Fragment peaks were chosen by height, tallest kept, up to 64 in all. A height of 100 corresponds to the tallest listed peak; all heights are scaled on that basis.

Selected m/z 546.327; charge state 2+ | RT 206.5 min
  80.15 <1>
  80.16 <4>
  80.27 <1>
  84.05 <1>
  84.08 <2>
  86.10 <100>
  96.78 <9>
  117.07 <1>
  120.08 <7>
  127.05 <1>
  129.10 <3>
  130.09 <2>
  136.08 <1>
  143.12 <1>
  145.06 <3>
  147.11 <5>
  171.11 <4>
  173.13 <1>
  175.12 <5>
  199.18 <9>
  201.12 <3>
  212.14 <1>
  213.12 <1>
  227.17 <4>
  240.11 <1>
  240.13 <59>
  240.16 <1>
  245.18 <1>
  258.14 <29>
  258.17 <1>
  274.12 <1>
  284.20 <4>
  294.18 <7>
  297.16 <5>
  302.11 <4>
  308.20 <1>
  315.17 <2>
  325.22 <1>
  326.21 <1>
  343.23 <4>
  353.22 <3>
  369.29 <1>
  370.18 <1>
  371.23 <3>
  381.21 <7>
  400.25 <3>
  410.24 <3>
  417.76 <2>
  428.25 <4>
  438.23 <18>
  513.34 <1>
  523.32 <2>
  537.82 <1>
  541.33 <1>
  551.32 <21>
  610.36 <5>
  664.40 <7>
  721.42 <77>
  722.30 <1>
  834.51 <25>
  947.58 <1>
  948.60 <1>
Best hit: GSLLGIIGSFK
Confidence: confident, 99%
Modifications: none | Elemental formula: C51H86N12O14 | Calculated mass: 1090.6386 Da | Backbone bonds with an ion: 9 of 10 | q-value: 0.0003 | Measured neutral mass: 1090.639 Da
Fragment annotation: y1 at 147.11, y2 at 294.18, y3 at 381.21, y4 at 438.23, y5 at 551.32, y6 at 664.40, y7 at 721.42, y8 at 834.51, y8^2+ at 417.76, b2 at 145.06, b3 at 258.14, b4 at 371.23, b5 at 428.25, b6 at 541.33, y1-H2O at 129.10, y1-NH3 at 130.09, b2-H2O at 127.05, b3-H2O at 240.13, b4-H2O at 353.22, b5-H2O at 410.24, b6-H2O at 523.32, a2 at 117.07, a4 at 343.23, a5 at 400.25, a6 at 513.34, internal LG-CO at 143.12, internal LG at 171.11, internal SL-CO at 173.13, internal LL-CO at 199.18, internal SL at 201.12, internal LL at 227.17, internal LLG at 284.20, imm(K-NH3) at 84.08, imm(L/I) at 86.10, imm(F) at 120.08

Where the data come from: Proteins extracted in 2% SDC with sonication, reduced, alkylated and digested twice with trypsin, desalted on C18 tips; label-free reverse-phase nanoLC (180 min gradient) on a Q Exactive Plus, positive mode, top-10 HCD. Sample conditions: organism: Synechococcus; treatment: cyanophage infection. The enzyme used for digestion was trypsin. Fragmentation | HCD.